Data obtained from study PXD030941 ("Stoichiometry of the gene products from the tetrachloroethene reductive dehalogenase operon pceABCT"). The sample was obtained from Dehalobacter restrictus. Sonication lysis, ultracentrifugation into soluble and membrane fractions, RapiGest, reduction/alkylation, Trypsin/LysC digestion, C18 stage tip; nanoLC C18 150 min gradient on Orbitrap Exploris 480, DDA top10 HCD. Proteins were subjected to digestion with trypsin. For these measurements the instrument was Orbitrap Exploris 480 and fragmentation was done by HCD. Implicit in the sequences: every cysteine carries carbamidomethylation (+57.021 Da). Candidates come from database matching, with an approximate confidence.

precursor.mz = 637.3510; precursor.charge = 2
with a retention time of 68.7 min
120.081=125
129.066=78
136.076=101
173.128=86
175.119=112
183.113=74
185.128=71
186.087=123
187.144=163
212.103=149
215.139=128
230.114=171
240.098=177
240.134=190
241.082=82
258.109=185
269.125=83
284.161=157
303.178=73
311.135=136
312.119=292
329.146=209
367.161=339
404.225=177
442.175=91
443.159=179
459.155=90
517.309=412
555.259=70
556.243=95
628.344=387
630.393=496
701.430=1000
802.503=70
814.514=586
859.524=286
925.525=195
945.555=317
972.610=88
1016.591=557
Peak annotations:
175.12 y1
303.18 y3
404.23 y4
517.31 y5
630.39 y6
701.43 y7
814.51 y8
945.56 y9
1016.59 y10
258.11 b2
329.15 b3
240.10 b2-H2O
241.08 b2-NH3
311.14 b3-H2O
312.12 b3-NH3
442.18 b4-H2O
443.16 b4-NH3
555.26 b5-H2O
556.24 b5-NH3
230.11 a2
628.34 parent-H2O++
129.07 int. GA
185.13 int. LA
187.14 int. LT-CO
215.14 int. LT
First choice: QEAMLAILTGAR
Chance of being right: 99%
PTMs: none
Molecular formula: C54H96N16O17S
Calculated mass: 1272.6860 Da
Precursor error: +1.1 ppm
Intensity explained: 74%
Bond coverage: 9 of 11
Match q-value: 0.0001
Protein: Nicotinate-nucleotide--dimethylbenzimidazole phosphoribosyltransferase (cobT, A0A857DIK5)
Position in protein: 167-178
Residues the ladder does not order: Q1-E2, G10-A11